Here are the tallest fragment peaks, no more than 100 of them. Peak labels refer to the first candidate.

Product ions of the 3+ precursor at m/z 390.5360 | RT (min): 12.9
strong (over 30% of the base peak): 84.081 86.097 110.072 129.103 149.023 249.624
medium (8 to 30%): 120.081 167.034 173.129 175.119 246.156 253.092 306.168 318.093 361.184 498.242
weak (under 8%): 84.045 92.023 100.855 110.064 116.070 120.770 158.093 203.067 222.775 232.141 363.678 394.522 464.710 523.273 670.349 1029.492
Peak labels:
175.119  y1
246.156  y2
361.184  y3
498.242  y4
249.624  y4(2+)
306.168  y5(2+)
363.678  y6(2+)
464.710  y8(2+)
158.093  y1-NH3
318.093  internal SDD
84.081  immonium K-NH3
86.097  immonium L/I
110.072  immonium H
Putative peptide: KLSDDLHDAR
Est. probability: 99%
Modified residues: none | Formula: C48H80N16O18 | Calculated mass: 1168.5836 Da | Mass error: +2.2 ppm | Cleavages seen: 7 of 9 | Protein's organism: Diaphorina citri

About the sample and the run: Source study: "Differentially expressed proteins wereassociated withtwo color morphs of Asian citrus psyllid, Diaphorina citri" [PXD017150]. Organism: Diaphorina citri. Cleaved with trypsin. Data were collected on Q Exactive.